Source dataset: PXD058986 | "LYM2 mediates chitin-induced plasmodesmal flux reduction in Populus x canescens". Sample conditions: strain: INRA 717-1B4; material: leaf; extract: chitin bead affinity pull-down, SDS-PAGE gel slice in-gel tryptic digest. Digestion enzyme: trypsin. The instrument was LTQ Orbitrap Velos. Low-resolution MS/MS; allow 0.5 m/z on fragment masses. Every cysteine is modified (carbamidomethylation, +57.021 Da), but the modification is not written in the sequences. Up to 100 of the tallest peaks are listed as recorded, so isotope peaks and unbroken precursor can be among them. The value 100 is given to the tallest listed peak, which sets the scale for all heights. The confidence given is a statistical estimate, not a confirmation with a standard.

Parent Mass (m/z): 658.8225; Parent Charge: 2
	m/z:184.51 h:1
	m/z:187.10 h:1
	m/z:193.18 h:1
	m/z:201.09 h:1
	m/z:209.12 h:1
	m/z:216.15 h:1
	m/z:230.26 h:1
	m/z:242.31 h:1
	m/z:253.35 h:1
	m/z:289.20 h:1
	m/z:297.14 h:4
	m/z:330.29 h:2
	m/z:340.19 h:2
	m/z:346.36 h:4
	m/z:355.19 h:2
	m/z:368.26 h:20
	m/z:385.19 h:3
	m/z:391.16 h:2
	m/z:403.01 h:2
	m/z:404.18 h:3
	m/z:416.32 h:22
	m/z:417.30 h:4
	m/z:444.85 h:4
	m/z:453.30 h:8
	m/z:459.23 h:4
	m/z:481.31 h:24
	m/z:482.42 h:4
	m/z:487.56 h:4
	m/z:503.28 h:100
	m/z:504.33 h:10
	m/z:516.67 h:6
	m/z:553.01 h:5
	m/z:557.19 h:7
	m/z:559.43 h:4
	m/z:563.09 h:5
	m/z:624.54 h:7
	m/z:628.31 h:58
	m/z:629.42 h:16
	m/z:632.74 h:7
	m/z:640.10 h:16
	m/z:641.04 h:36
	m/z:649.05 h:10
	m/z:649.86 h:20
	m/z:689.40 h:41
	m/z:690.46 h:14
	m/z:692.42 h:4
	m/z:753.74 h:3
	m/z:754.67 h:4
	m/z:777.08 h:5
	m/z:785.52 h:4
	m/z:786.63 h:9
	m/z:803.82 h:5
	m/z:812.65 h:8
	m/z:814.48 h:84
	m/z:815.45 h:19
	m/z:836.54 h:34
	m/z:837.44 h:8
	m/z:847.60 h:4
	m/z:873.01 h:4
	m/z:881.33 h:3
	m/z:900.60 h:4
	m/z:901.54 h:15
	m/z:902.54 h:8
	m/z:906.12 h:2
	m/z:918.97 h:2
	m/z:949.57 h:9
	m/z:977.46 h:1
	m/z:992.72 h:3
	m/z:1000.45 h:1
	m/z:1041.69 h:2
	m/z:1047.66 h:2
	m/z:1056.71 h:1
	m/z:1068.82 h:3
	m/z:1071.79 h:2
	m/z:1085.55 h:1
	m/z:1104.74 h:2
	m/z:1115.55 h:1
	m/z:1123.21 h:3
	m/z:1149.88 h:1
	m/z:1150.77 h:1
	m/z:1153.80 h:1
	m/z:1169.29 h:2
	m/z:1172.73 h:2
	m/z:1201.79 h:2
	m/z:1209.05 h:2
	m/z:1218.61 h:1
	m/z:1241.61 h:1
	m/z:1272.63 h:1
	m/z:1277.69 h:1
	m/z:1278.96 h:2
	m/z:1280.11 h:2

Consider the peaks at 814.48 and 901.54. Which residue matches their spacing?
The observed gap, 87.06, agrees with the residue mass of serine (S), 87.03.

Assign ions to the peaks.
416.32 y4, 503.28 y5, 689.40 y6, 836.54 y7, 949.57 y8, 297.14 b3, 368.26 b4, 481.31 b5, 628.31 b6, 814.48 b7, 901.54 b8, 1085.55 b10, 453.30 a5, 649.86 precursor-H2O(2+), 417.30 y4 iso1, 482.42 b5 iso1, 504.33 y5 iso1, 629.42 b6 iso1, 690.46 y6 iso1, 815.45 b7 iso1, 837.44 y7 iso1, 902.54 b8 iso1

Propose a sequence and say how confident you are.
- [Gln->pyro-Glu]-QANALFWSPSGR, 99%

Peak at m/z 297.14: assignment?
m/z 297.14 represents b3, namely the first 3 residues (QAN), charge 1+.

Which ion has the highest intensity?
The signal at m/z 503.28 is annotated y5: the last 5 residues (SPSGR), charge 1+.